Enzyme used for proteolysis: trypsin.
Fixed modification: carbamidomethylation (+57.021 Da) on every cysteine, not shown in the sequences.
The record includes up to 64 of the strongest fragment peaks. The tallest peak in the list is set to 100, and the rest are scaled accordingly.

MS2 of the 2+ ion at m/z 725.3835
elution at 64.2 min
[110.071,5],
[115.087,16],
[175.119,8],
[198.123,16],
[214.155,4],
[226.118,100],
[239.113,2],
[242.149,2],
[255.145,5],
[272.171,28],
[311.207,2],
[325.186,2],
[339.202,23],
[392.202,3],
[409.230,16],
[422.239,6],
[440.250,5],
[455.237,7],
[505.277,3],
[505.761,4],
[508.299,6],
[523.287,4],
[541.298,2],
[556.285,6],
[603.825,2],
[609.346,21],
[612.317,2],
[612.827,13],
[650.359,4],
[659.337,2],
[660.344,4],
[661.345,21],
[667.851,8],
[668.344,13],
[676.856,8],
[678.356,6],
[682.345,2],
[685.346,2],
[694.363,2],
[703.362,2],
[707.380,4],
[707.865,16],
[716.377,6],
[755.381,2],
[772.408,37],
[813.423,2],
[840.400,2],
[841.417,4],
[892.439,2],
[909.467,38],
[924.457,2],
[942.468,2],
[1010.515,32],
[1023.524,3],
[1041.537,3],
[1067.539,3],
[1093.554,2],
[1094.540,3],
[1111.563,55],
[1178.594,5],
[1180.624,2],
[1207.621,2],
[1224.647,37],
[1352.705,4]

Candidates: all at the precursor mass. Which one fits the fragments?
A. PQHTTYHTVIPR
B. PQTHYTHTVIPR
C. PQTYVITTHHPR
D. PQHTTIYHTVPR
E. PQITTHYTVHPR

E
Ion matches (b and y): 8 for A, 8 for B, 10 for C, 12 for D and 25 for E.

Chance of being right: 0.99
Marked peaks: y1 = 175.119, y2 = 272.171, y3 = 409.230, y4 = 508.299, y5 = 609.346, y6 = 772.408, y7 = 909.467, y7^2+ = 455.237, y8 = 1010.515, y8^2+ = 505.761, y9 = 1111.563, y9^2+ = 556.285, y10 = 1224.647, y10^2+ = 612.827, y11 = 1352.705, y11^2+ = 676.856, b2 = 226.118, b3 = 339.202, b4 = 440.250, b5 = 541.298, b6 = 678.356, b7 = 841.417, b8 = 942.468, b9 = 1041.537, b10 = 1178.594, y2-17 = 255.145, y3-17 = 392.202, y6-17 = 755.381, y7-17 = 892.439, y9-18 = 1093.554, y9-17 = 1094.540, y10-17 = 1207.621, y10-18^2+ = 603.825, y11-18^2+ = 667.851, y11-17^2+ = 668.344, b4-18 = 422.239, b5-18 = 523.287, b6-18 = 660.344, b8-18 = 924.457, b9-18 = 1023.524, a2 = 198.123, a3 = 311.207, a6 = 650.359, a7 = 813.423, precursor-18^2+ = 716.377, internal QI-28 = 214.155, internal TH = 239.113, internal QI = 242.149, imm. H = 110.071